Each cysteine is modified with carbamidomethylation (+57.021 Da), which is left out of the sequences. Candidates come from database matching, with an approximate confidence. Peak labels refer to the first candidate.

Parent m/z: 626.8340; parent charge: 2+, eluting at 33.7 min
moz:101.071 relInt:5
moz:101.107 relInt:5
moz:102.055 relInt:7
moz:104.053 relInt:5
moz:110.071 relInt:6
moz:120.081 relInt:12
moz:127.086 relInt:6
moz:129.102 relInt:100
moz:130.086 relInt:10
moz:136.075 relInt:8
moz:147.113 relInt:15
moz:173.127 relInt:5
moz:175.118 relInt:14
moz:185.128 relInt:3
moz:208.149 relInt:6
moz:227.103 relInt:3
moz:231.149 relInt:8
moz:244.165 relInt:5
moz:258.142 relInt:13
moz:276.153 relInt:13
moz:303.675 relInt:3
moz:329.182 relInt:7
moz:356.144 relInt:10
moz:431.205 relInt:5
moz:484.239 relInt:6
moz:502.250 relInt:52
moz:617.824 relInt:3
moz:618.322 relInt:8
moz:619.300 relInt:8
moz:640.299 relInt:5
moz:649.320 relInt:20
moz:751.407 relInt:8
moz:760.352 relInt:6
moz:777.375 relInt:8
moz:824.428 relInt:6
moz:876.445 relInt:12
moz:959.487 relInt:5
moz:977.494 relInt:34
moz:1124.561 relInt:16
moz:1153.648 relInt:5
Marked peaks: 101.071 immonium Q, 101.107 a1, 102.055 immonium E, 120.081 immonium F, 129.102 y1-H2O, 130.086 y1-NH3, 147.113 y1, 227.103 PE internal, 258.142 y2-H2O, 276.153 y2, 329.182 TVQ internal, 356.144 PEE internal, 484.239 y4-H2O, 502.250 y4, 617.824 precursor-H2O²⁺, 618.322 precursor-NH3²⁺, 649.320 y5, 751.407 b6, 760.352 y6-NH3, 777.375 y6, 876.445 y7, 959.487 b8-H2O, 977.494 b8, 1124.561 y9
Peptide matches: {"KFTVQFPEEK": "near certain"}
Monoisotopic mass: 1251.6499 Da
Share of listed intensity explained: 79%
Measured neutral mass: 1251.653 Da
Residues the ladder does not order: F2-T3, P7-E8

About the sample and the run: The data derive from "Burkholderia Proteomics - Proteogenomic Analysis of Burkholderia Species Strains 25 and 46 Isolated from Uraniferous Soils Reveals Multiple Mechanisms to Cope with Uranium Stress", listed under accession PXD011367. Origin (species): Burkholderia sp. H5.7(2011). Recorded for this sample: strain: SRS-46; genome: SAMN08567954; material: cells; treatment: uranyl nitrate; dose: 1000 µM uranium; time: 1 day; medium: 4 M medium with 0.04% yeast extract. The digest was prepared with trypsin. Mass spectrometer used: Q Exactive.